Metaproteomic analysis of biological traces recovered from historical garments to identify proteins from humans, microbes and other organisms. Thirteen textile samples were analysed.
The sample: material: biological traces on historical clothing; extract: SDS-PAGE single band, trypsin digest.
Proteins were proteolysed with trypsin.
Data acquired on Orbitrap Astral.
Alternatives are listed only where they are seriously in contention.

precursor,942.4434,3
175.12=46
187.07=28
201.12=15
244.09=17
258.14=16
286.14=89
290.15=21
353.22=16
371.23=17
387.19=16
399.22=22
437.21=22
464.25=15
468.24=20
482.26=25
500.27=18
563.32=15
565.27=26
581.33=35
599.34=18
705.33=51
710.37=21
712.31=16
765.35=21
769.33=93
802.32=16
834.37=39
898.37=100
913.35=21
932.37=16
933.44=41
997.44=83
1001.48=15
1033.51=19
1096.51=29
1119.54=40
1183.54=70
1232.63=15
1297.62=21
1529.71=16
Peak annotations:
| m/z | ion |
|---|---|
| 175.12 | y1 +R |
| 290.15 | y2 +D |
| 437.21 | y3 +F |
| 565.27 | y4 +Q |
| 712.31 | y5 +M(ox) |
| 769.33 | y6 +G |
| 898.37 | y7 +E |
| 997.44 | y8 +V |
| 1096.51 | y9 +V |
| 1183.54 | y10 +S |
| 187.07 | b2 +EG |
| 286.14 | b3 +V |
| 399.22 | b4 +I |
| 500.27 | b5 +T |
| 599.34 | b6 +V |
| 1001.48 | b10 |
| 705.33 | y6-CH4SO |
| 834.37 | y7-CH4SO |
| 933.44 | y8-CH4SO |
| 1119.54 | y10-CH4SO |
| 1232.63 | y11-CH4SO |
| 482.26 | b5-H2O |
| 581.33 | b6-H2O |
| 710.37 | b7-H2O |
| 258.14 | a3 |
| 371.23 | a4 |
| 201.12 | int TV |
| 244.09 | int NE |
Interpretation: EGVITVEEGSGLDNELSVVEGM(ox)QFDR
Estimated confidence: 0.99
PTMs: oxidation on M22 | Monoisotopic mass: 2824.3073 Da | Precursor mass error: +0.4 ppm | Explained intensity: 83% | Bonds covered: 16 of 25 | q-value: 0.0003 | Observed mass: 2824.308 Da | Order taken from the database: E1-G2, E7-S10, G11-L16